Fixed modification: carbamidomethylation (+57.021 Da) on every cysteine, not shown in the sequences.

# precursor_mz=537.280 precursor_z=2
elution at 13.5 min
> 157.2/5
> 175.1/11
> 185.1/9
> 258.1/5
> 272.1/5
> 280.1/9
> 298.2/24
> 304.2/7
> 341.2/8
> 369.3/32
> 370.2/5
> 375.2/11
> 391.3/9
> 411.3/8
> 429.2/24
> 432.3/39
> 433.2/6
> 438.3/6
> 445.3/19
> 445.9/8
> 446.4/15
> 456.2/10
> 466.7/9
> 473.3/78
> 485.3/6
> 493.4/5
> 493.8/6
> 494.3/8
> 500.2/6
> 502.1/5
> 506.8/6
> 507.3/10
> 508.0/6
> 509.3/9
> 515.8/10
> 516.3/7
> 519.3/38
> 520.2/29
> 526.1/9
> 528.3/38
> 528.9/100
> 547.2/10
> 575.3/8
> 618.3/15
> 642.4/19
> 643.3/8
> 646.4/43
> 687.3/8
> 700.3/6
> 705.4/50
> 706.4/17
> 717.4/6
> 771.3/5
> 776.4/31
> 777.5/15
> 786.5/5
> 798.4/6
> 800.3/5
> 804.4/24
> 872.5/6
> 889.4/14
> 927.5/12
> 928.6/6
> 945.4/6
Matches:
  SPLASADREK (0.99)
Formula: C44H76N14O17
Calculated monoisotopic mass: 1072.5513 Da
Matched intensity: 46%
Backbone bonds with an ion: 9 of 9
Source protein: Piwi domain-containing protein (AB1Y20_012159, A0AB34IMP5)
Residues: 21-30
Observed mass: 1072.545 Da
Peaks accounted for:
157.2  a2
185.1  b2
258.1  y2-H2O
280.1  b3-H2O
298.2  b3
341.2  a4
369.3  b4
370.2  b4+i
432.3  y3
433.2  y3+i
438.3  b5-H2O
445.3  y8²⁺
456.2  b5
493.8  y9²⁺
509.3  b6-H2O
528.3  precursor-H2O²⁺
547.2  y4
618.3  y5
642.4  b7
643.3  b7+i
687.3  y6-H2O
705.4  y6
706.4  y6+i
776.4  y7
777.5  y7+i
798.4  b8
872.5  y8-NH3
889.4  y8
927.5  b9
928.6  b9+i

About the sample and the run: Biological source: Prymnesium parvum. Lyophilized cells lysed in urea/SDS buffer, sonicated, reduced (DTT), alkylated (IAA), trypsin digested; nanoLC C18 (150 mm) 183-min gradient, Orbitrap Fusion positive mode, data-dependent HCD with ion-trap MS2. Sample conditions: strain: 12B1; material: lyophilized cell pellet; extract: tryptic peptides (urea/SDS lysate). The enzyme used for digestion was trypsin. Setup: Orbitrap Fusion, CID. MS2 resolution: low (0.5 m/z tolerance).